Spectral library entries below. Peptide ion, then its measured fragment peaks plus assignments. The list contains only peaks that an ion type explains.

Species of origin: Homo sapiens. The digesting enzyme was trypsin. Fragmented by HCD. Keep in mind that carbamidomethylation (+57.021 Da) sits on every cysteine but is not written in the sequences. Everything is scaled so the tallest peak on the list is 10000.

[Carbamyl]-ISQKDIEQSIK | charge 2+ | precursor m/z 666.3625
101.07 ... 2437 "Imm-Q"
102.06 ... 889 "Imm-E"
129.10 ... 10000 "a1"
130.09 ... 2269 "y1-NH3"
147.11 ... 3966 "y1"
157.10 ... 2488 "b1"
226.12 ... 392 "b2-H2O"
244.13 ... 822 "b2"
260.20 ... 967 "y2"
347.23 ... 1237 "y3"
355.16 ... 365 "b3-NH3"
475.29 ... 473 "y4"
480.77 ... 402 "y8++"
535.80 ... 303 "y9-H2O++"
536.29 ... 838 "y9-NH3++"
586.32 ... 412 "y5-H2O"
588.32 ... 1716 "y10++"
604.33 ... 966 "y5"
717.41 ... 883 "y6"
832.44 ... 2555 "y7"
960.53 ... 1908 "y8"
1175.62 ... 703 "y10"
Assignment confidence: 0.99

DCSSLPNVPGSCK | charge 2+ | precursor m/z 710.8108
129.10 ... 1980 "y1-H2O"
130.09 ... 1238 "y1-NH3"
133.04 ... 715 "Imm-C(cam)"
147.11 ... 1959 "y1"
173.13 ... 550 "internal-SL-CO"
197.13 ... 249 "internal-VP"
201.12 ... 353 "internal-SL"
212.10 ... 1360 "internal-PN"
248.07 ... 1573 "a2"
276.07 ... 3362 "b2"
307.14 ... 599 "y2"
311.17 ... 1125 "internal-PNV"
345.09 ... 347 "b3-H2O"
363.10 ... 223 "b3"
402.14 ... 318 "internal-PGSC"
432.12 ... 2146 "b4-H2O"
451.20 ... 234 "y4"
530.24 ... 1183 "y5-H2O"
545.20 ... 537 "b5-H2O"
548.25 ... 10000 "y5"
563.21 ... 240 "b5"
647.32 ... 1096 "y6"
858.42 ... 6499 "y8"
971.49 ... 608 "y9"
1145.55 ... 807 "y11"
Assignment confidence: 0.90

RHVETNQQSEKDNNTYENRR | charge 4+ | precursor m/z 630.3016
110.07 ... 982 "Imm-H"
136.08 ... 972 "Imm-Y"
157.11 ... 2819 "y1-H2O"
175.12 ... 1975 "y1"
223.14 ... 1366 "y3++"
294.17 ... 3224 "b2"
365.24 ... 1978 "a3"
369.19 ... 1578 "b6++"
393.24 ... 6286 "b3"
497.25 ... 1920 "b8++"
522.28 ... 9703 "b4"
533.76 ... 3204 "y8++"
591.27 ... 2318 "y9++"
625.80 ... 1839 "prec-H2O++++"
626.05 ... 1796 "prec-NH3++++"
655.31 ... 2240 "y10++"
720.34 ... 2583 "b6-NH3"
737.37 ... 8976 "b6"
763.35 ... 10000 "y12++"
827.38 ... 5070 "y13++"
865.43 ... 5696 "b7"
Assignment confidence: 0.99

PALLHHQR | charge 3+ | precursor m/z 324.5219
110.07 ... 9185 "Imm-H"
141.10 ... 3486 "a2"
157.13 ... 3799 "internal-AL-CO"
169.10 ... 1531 "b2"
175.12 ... 3320 "y1"
185.13 ... 2312 "internal-AL"
220.62 ... 5088 "y3++"
223.15 ... 709 "internal-LH-CO"
251.15 ... 1185 "internal-LH"
282.18 ... 3066 "b3"
289.15 ... 10000 "y4++"
303.18 ... 4995 "y2"
345.69 ... 3577 "y5++"
402.23 ... 2502 "y6++"
437.75 ... 8125 "y7++"
440.23 ... 9873 "y3"
577.29 ... 9272 "y4"
690.37 ... 4473 "y5"
Assignment confidence: 0.99